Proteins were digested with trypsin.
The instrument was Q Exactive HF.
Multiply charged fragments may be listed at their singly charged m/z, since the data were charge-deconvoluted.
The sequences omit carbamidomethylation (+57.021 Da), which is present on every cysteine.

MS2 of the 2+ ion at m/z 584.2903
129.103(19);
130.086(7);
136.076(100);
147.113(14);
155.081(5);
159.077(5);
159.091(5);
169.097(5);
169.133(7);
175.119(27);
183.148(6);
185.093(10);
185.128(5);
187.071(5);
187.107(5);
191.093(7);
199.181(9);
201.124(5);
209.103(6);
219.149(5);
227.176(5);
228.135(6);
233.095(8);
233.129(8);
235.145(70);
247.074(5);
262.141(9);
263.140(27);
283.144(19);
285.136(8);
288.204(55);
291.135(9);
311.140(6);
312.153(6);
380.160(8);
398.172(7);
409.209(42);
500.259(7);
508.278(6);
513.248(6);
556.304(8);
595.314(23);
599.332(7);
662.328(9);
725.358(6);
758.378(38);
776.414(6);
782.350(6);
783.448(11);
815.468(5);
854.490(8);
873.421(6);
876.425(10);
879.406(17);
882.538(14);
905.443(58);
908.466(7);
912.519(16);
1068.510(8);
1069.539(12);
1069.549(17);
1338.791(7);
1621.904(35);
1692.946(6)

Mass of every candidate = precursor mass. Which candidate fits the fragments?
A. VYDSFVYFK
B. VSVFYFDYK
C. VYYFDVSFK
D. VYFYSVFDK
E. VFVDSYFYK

It is D, VYFYSVFDK.

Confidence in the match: firm, 99%
Fragment ions:
* 129.103 = y1-H2O
* 130.086 = y1-NH3
* 136.076 = immonium Y
* 147.113 = y1
* 169.097 = internal SV-H2O
* 187.107 = internal SV
* 235.145 = a2
* 262.141 = y2
* 263.140 = b2
* 283.144 = internal YF-CO
* 311.140 = internal YF
* 380.160 = internal FYS-H2O
* 398.172 = internal FYS
* 409.209 = y3
* 508.278 = y4
* 595.314 = y5
* 758.378 = y6
* 905.443 = y7
* 1068.510 = y8